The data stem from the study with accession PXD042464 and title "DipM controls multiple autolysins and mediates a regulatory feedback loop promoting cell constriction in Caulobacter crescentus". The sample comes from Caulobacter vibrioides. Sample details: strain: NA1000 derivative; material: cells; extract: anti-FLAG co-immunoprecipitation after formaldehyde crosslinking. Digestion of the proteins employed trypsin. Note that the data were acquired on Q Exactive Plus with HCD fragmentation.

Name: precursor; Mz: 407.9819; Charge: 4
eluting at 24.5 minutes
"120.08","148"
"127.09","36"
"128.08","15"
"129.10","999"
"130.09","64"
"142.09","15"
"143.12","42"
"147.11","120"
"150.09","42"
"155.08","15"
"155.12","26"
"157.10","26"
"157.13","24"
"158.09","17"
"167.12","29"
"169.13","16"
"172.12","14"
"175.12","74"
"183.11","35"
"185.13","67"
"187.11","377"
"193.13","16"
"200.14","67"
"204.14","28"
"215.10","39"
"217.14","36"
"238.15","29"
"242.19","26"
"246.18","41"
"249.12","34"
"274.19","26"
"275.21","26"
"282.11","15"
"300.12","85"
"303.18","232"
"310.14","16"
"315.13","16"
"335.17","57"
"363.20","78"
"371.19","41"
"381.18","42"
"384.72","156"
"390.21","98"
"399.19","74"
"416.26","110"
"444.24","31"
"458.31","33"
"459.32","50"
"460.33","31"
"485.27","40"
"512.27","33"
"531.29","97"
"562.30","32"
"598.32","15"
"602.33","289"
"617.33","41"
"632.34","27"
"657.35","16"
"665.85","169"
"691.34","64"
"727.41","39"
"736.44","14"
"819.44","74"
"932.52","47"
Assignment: VAKPSDVLKEGQMVK (prob. 99%)
Molecular formula: C71H125N19O22S
Calculated monoisotopic mass: 1627.8967 Da
Precursor error: +1.1 ppm
Explained intensity: 37%
Cleavages seen: 9 of 14
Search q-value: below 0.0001
From protein: Polyribonucleotide nucleotidyltransferase (pnp, B8GWZ0)
Measured neutral mass: 1627.898 Da
Peak assignments: {"y1-H2O": 129.10, "y1-NH3": 130.09, "a2": 143.12, "y1": 147.11, "y2": 246.18, "y12^3": 444.24, "y5": 562.30, "b6": 598.32, "y11^2": 617.33, "y12-NH3^2": 657.35, "y12^2": 665.85, "y6": 691.34, "y7": 819.44, "y8": 932.52}